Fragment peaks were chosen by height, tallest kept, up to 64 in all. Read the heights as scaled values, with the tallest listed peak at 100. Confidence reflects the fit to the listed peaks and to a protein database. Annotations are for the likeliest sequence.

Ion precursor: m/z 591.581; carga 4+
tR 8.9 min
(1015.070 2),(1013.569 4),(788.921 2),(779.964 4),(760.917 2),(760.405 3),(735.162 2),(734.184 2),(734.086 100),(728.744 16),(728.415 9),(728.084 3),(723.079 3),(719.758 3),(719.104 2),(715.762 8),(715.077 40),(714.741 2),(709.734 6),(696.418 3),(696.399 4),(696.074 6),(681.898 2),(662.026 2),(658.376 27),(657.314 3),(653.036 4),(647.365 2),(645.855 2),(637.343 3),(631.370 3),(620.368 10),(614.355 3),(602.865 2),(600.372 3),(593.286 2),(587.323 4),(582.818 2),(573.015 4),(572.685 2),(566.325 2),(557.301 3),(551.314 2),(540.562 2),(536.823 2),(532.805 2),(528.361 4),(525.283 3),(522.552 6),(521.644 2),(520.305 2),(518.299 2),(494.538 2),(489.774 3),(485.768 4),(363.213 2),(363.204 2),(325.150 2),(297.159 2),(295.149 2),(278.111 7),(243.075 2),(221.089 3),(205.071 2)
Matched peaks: b2 (221.089), b3 (278.111), y14³⁺ (520.305), y4 (528.361), prec-NH3⁴⁺ (587.323), y17³⁺ (620.368), y11²⁺ (631.370), internal PPRTAN (637.343), y18³⁺ (658.376), y12²⁺ (681.898), y19³⁺ (696.074), y20³⁺ (715.077), y21³⁺ (734.086), y14²⁺ (779.964)
Best match: YGGLNSGRPVTPPRTANPPKKR
Match probability: 90%
Close rivals: none
Modifications: none
Formula: C103H171N35O29
Monoisotopic mass: 2362.2982 Da
Cleavages seen: 9 of 21
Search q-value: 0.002
Species: Mus musculus
Precursor neutral mass: 2362.295 Da
Order not fixed by the main ion series: S6-R8, P9-V10, P12-P18, P19-R22

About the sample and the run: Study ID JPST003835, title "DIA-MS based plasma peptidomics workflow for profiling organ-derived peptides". The sample originates from Mus musculus. Recorded for this sample: material: pancreas; extract: endogenous peptide extract. Protease treatment was omitted before the peptides were measured. The measurements were made on timsTOF HT.